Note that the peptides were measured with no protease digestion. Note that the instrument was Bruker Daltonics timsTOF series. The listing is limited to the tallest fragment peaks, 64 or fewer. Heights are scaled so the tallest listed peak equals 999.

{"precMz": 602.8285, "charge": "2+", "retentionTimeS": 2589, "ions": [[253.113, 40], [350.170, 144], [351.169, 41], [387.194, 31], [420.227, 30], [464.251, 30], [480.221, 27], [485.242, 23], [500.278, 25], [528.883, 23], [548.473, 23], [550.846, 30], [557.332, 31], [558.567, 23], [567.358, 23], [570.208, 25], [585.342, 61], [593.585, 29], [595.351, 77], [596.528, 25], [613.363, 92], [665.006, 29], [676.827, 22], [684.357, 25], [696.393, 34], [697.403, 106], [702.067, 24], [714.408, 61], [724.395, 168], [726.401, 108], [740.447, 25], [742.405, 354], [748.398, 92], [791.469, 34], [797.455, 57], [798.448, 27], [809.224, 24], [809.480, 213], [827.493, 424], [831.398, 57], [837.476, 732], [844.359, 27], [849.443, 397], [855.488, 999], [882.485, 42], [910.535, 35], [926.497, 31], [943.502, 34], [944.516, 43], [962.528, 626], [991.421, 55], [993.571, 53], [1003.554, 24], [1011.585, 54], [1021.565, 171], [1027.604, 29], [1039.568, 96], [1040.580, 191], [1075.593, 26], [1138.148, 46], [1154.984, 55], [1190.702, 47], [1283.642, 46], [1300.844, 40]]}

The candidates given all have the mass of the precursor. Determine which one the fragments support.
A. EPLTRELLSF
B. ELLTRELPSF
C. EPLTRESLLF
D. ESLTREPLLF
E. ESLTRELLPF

B
Totals of matched b and y ions: 5 for A, 10 for B, 4 for C, 3 for D and 2 for E.

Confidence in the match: 99%
Interpreted peaks: 253.113 = y2; 350.170 = y3; 351.169 = y3 M+1; 387.194 = int TRE; 500.278 = int LTRE; 595.351 = b5-H2O; 613.363 = b5; 714.408 = a6; 724.395 = b6-H2O; 742.405 = b6; 748.398 = y6; 827.493 = a7; 837.476 = b7-H2O; 849.443 = y7; 855.488 = b7; 944.516 = y8-H2O; 962.528 = y8; 1011.585 = a9; 1021.565 = b9-H2O; 1039.568 = b9; 1075.593 = y9